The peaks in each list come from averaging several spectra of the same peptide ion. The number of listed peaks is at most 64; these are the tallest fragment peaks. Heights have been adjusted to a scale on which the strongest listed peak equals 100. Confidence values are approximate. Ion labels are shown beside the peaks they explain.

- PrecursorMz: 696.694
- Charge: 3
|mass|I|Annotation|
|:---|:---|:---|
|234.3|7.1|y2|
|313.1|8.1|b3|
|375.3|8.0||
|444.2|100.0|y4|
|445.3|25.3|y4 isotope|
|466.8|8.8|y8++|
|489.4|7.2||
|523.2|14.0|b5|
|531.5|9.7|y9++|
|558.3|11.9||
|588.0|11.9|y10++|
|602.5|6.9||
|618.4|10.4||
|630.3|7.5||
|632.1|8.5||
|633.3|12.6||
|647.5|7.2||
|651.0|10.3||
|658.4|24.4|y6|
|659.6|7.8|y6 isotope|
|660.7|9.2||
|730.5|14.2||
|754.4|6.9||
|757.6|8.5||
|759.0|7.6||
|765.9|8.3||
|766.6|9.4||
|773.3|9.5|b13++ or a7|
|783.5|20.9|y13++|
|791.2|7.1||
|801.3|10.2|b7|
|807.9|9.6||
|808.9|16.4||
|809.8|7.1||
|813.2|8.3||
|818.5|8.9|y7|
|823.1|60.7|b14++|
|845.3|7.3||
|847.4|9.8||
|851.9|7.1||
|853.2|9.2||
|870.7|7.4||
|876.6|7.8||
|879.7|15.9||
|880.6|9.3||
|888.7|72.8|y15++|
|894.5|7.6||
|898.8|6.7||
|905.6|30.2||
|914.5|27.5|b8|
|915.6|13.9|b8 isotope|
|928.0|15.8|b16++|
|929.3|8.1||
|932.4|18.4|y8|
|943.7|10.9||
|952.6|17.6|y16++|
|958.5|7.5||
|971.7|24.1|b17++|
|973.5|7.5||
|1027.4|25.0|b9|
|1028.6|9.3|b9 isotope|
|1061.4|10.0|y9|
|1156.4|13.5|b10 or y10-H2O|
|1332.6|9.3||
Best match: ALQPIYDLLENC[Carbamidomethyl]DVPISK
Confidence: very strong, 99%
Also possible: nothing close
Backbone bonds with an ion: 12 of 17
Protein match: Isoaspartyl dipeptidase (iadA, P39377)
Residues whose order the peaks leave open: A1-L2, P4-I5, Y6-D7, D13-V14, P15-I16

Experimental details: The sample material stems from Escherichia coli. These are CID spectra. Fragment m/z values are accurate only to about 0.5.